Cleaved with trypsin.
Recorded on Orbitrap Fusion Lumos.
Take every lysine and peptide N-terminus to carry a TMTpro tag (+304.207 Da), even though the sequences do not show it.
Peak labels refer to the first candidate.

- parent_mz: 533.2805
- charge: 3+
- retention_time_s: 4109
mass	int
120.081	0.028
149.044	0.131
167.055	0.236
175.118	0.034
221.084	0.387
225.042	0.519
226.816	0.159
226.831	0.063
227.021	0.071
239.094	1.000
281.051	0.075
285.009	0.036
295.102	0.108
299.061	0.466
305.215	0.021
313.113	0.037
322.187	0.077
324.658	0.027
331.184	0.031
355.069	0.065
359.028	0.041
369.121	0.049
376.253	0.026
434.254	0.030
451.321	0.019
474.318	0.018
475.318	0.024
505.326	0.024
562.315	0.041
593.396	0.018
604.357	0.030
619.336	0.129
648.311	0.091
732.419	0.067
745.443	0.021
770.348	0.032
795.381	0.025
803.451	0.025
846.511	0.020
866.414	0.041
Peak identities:
| m/z | ion |
|---|---|
| 120.081 | imm F |
| 175.118 | y1 |
| 305.215 | cleaved tag |
| 322.187 | y2 |
| 324.658 | y5^2 |
| 434.254 | b1 |
| 562.315 | b2 |
| 619.336 | b3 |
| 648.311 | y5 |
| 732.419 | b4 |
| 795.381 | y6 |
| 803.451 | b5 |
| 866.414 | y7 |
Proposed peptide: EQGIAFPNDFR
Confidence in the match: highly likely, 90%
Close rivals: none
Modifications: only the fixed ones
Formula: C66[13C]7H109N17[15N]2O21
Mass error: -1.5 ppm
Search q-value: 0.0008